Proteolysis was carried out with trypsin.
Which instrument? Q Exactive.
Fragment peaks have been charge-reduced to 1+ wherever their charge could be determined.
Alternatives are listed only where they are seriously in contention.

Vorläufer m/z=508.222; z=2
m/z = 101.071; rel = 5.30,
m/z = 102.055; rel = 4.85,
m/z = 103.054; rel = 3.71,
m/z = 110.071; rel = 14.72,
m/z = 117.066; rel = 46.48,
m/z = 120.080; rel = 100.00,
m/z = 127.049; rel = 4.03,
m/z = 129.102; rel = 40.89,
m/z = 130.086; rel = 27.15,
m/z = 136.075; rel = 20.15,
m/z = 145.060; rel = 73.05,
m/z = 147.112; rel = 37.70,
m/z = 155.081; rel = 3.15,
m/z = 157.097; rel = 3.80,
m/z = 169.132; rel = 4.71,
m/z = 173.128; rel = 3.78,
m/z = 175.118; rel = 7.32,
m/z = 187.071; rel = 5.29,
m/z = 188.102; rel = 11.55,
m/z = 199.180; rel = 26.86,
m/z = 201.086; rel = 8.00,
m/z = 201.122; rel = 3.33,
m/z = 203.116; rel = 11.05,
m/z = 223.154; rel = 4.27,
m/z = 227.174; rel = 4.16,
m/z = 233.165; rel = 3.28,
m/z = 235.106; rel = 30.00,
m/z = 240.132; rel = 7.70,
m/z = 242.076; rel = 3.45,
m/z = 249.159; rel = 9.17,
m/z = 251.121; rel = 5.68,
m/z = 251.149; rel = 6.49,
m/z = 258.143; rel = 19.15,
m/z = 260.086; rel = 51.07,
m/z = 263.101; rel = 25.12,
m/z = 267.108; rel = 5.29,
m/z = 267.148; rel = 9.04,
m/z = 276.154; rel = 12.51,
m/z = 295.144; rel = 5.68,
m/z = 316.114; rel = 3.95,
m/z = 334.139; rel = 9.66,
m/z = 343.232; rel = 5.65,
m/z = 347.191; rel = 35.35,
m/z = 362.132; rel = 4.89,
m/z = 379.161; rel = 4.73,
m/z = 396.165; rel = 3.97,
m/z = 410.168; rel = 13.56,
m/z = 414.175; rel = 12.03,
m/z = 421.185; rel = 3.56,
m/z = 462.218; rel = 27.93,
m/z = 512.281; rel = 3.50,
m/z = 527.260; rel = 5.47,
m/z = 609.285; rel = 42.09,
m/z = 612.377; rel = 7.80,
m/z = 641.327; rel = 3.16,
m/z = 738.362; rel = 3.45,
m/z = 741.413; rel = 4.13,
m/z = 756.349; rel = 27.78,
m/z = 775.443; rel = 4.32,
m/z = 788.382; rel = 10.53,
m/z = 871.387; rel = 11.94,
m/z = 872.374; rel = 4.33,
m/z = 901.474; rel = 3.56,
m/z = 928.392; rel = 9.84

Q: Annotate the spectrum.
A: 120.080 imm F | 145.060 b(2) | 260.086 b(3) | 117.066 a(2) | 609.285 y(5) | 129.102 y(1)-18 | 147.112 y(1) | 347.191 y(3) | 235.106 internal DF-28 | 462.218 y(4) | 756.349 y(6) | 130.086 y(1)-17 | 263.101 internal DF | 258.143 y(2)-18 | 410.168 internal DFF | 276.154 y(2) | 928.392 y(8) | 334.139 internal FDA | 267.148 internal FF-28 | 201.086 internal AE | 295.144 internal FF | 187.071 internal DA | 102.055 imm E | 127.049 b(2)-18 | 316.114 internal DAE | 242.076 b(3)-18

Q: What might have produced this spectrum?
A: {"SGDFFDAEK": "near certain"}

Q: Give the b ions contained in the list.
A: b2 and b3.

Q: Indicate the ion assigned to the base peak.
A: m/z 120.080 is due to imm F, that is, the immonium ion of phenylalanine.

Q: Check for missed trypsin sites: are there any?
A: The peptide contains none.

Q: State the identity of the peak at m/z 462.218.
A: The annotation at m/z 462.218 is y(4), which stands for the last 4 residues (DAEK), charge 1+.